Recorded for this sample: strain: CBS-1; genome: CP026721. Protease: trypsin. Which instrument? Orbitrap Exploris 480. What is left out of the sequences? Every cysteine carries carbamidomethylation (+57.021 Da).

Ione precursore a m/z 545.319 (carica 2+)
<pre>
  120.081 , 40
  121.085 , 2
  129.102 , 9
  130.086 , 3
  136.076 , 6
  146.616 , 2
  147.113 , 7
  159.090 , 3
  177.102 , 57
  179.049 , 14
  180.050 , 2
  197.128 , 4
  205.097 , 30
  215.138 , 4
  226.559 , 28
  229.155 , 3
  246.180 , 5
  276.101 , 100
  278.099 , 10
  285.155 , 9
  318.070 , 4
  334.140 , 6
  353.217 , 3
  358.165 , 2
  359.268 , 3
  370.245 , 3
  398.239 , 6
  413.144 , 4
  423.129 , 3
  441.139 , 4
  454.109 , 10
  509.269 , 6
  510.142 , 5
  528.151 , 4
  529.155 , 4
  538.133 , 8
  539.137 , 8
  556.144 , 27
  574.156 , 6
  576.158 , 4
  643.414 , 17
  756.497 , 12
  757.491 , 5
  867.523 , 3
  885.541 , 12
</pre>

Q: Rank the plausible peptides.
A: GFEIGNLLVK
Match confidence: almost certain
Alternative assignments: n/a

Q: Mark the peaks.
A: 120.081 imm F, 121.085 imm F M+1, 129.102 y(1)-H2O, 130.086 y(1)-NH3, 147.113 y(1), 177.102 a(2), 205.097 b(2), 229.155 y(2)-NH3, 246.180 y(2), 285.155 IGN internal, 334.140 b(3), 359.268 y(3), 398.239 IGNL internal, 643.414 y(6), 756.497 y(7), 867.523 y(8)-H2O, 885.541 y(8)

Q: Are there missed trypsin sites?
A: No missed sites.

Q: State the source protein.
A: (2Fe-2S)-binding protein (CBS1_01670, A0ABX5QQ37), residues 65 to 74.